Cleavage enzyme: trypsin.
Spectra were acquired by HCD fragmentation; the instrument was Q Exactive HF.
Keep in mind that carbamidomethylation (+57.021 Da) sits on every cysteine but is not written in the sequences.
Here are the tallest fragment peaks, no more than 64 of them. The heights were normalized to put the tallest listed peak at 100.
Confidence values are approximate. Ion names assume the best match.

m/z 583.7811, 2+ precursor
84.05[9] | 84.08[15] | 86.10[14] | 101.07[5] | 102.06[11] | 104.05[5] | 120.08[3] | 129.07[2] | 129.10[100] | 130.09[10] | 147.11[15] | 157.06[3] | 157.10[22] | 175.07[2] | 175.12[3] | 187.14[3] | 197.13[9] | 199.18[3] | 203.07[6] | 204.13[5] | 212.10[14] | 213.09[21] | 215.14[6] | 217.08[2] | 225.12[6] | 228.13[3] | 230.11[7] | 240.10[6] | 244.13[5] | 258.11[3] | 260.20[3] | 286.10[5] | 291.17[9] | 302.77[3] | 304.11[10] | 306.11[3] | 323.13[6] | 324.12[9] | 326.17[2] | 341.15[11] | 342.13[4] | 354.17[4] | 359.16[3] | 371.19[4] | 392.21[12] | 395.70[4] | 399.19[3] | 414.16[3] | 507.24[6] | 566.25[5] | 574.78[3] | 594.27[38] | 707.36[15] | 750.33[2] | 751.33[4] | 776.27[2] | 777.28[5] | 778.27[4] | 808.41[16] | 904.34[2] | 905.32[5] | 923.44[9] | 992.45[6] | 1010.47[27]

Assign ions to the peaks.
imm(K-NH3) (84.08), imm(L/I) (86.10), a2 (129.10), y1-NH3 (130.09), y1 (147.11), b2 (157.10), internal-SD-CO (175.07), internal-TI-CO (187.14), internal-TI-H2O (197.13), internal-SD (203.07), y2 (204.13), internal-TI (215.14), internal-DT (217.08), b3 (244.13), internal-SDT-H2O (286.10), y3 (291.17), internal-SDT (304.11), b4-H2O (341.15), b4 (359.16), y4 (392.21), y8-H2O(2+) (395.70), y5 (507.24), prec-H2O(2+) (574.78), y6 (594.27), y7 (707.36), y8 (808.41), y9 (923.44), y10-H2O (992.45), y10 (1010.47)

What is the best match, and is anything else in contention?
GVSDTISDTSGK, 0.99

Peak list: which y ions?
y1, y2, y3, y4, y5, y6, y7, y8, y9 and y10.